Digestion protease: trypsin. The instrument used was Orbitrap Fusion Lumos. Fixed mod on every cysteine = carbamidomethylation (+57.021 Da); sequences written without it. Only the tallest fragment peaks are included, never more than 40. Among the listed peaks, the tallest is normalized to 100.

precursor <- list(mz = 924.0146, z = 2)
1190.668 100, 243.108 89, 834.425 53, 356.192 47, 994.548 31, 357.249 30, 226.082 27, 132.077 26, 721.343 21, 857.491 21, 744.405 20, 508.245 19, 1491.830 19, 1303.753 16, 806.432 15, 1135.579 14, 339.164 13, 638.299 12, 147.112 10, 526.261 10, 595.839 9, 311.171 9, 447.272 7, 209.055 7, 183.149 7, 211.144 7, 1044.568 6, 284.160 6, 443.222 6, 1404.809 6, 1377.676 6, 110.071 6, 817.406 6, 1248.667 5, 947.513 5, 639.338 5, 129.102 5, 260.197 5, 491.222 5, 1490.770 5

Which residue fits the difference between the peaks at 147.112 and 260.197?
The difference is 113.085, which corresponds to leucine or isoleucine (L/I), residue mass 113.084.

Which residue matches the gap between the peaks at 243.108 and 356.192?
gap=113.084; residue=leucine or isoleucine (L/I); residue mass=113.084

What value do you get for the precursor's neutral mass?
Result 1846.015 Da; calc: (m/z − 1.00728) × 2.

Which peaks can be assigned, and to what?
147.112 y1 +K, 260.197 y2 +L, 357.249 y3 +P, 744.405 y6 +CNL, 857.491 y7 +L, 994.548 y8 +H, 1190.668 y10 +PV, 595.839 y10++, 1303.753 y11 +L, 1404.809 y12 +T, 1491.830 y13 +S, 243.108 b2 +NQ, 356.192 b3 +L, 443.222 b4 +S, 1490.770 b13, 129.102 y1-H2O, 226.082 b2-NH3, 339.164 b3-NH3, 526.261 b5-H2O, 639.338 b6-H2O, 183.149 internal LP-CO, 211.144 internal LP, 447.272 internal LPVH, 721.343 internal PVHLCN, 110.071 Imm-H

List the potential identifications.
NQLSTLPVHLCNLPLK
Confidence in the match: 0.99

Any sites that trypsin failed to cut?
None were missed.